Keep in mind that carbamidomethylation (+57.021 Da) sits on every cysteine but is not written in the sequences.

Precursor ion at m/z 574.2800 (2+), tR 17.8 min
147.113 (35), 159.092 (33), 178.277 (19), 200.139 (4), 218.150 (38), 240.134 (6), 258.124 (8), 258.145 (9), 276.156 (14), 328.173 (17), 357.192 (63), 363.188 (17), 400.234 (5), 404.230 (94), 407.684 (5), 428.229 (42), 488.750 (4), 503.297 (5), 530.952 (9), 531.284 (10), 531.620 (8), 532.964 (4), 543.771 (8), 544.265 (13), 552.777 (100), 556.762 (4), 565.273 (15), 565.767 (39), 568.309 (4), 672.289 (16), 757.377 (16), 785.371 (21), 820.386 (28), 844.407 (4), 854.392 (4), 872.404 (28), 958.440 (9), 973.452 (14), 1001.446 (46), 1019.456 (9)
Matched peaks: 147.113: y1 +K, 276.156: y2 +E, 363.188: y3 +S, 820.386: y7, 488.750: y8++ +R, 328.173: b2 +(+43.01)-QR, 672.289: b5 +PSC, 785.371: b6 +L, 872.404: b7 +S, 1001.446: b8 +E, 258.145: y2-H2O, 854.392: b7-H2O, 757.377: a6, 844.407: a7, 973.452: a8, 565.273: p-H2O++, 565.767: p-NH3++
ID: (+43.01)-QRPSCLSEK - 0.85
Calculated mass: 1146.5452 Da; Share of listed intensity explained: 39%; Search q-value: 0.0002

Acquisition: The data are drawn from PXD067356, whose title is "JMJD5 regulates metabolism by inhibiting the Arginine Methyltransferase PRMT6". The study covers Homo sapiens and Mus musculus. Conditions of this sample: genotype: JMJD5 wild type. Protease for the digest: trypsin. The measurements used Orbitrap Fusion Lumos as the mass spectrometer and HCD for fragmentation.